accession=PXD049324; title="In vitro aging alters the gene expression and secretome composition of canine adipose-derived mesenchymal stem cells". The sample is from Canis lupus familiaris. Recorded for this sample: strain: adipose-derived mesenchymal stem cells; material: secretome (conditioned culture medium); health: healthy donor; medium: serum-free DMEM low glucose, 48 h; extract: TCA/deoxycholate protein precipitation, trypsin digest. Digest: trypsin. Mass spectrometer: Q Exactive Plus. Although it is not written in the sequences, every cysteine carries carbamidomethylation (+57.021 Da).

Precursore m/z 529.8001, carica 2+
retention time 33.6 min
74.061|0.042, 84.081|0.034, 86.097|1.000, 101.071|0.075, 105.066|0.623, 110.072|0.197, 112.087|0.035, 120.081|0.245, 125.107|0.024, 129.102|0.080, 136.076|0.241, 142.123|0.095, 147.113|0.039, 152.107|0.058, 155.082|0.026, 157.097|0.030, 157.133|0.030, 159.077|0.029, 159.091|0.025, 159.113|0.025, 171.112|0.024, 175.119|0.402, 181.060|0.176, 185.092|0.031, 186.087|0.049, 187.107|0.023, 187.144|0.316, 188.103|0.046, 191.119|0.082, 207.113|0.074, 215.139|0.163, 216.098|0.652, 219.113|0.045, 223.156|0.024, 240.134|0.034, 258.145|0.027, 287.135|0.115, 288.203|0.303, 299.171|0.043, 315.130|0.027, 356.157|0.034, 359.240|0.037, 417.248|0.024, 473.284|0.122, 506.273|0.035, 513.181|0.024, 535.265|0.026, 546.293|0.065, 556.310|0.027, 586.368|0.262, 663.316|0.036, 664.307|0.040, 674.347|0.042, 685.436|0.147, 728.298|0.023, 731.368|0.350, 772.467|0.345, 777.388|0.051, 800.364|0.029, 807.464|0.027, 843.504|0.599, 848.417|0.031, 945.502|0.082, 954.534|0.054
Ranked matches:
1. SQASVINALR 0.99
Mass error: -2.2 ppm
Matched intensity: 55%
Order not fixed by the main ion series: S1-Q2
Peak labels: L/I immonium = 86.10 | Q immonium = 101.07 | R-NH3 immonium = 112.09 | int(AS) = 159.08 | int(SV-CO) = 159.11 | y1 = 175.12 | int(NA) = 186.09 | int(SV) = 187.11 | a2 = 188.10 | b2 = 216.10 | int(ASV-H2O) = 240.13 | int(ASV) = 258.15 | b3 = 287.14 | y2 = 288.20 | int(INA) = 299.17 | b4-H2O = 356.16 | y3 = 359.24 | y4 = 473.28 | y5 = 586.37 | y6 = 685.44 | y7 = 772.47 | y8 = 843.50 | y9-NH3 = 954.53